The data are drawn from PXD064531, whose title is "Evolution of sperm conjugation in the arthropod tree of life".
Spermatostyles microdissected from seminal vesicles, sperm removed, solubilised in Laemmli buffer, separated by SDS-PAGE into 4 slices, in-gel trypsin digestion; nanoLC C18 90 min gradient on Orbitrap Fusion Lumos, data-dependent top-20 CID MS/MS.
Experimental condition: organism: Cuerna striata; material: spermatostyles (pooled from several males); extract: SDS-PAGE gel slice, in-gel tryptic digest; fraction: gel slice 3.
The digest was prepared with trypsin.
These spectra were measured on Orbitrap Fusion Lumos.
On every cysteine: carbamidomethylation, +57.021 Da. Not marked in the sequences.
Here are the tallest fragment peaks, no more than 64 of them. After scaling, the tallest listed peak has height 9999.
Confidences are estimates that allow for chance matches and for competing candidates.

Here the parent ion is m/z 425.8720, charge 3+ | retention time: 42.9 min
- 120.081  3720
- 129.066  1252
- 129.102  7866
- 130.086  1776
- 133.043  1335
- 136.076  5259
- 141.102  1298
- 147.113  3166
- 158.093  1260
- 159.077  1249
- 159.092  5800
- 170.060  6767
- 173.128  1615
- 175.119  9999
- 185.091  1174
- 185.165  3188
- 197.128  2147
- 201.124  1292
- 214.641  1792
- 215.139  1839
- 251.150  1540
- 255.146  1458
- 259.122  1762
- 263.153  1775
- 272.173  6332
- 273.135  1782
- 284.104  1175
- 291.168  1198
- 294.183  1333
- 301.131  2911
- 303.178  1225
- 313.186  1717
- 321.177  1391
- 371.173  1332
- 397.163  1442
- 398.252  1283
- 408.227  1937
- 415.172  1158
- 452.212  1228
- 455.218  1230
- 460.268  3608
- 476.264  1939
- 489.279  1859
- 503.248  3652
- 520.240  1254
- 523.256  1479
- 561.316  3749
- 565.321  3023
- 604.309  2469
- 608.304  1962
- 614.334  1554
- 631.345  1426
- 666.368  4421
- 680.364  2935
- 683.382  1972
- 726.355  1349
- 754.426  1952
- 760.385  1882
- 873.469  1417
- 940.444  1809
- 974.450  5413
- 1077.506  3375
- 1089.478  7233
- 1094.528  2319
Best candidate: YHYNHTWVR, 75%
Neutral mass: 1274.594 Da
Marked peaks: 136.076 [imm(Y)], 158.093 [y1-17], 159.092 [imm(W)], 175.119 [y1], 273.135 [a2], 301.131 [b2], 415.172 [int(HYN)], 460.268 [y3], 561.316 [y4], 680.364 [y5-18], 1094.528 [y8-18]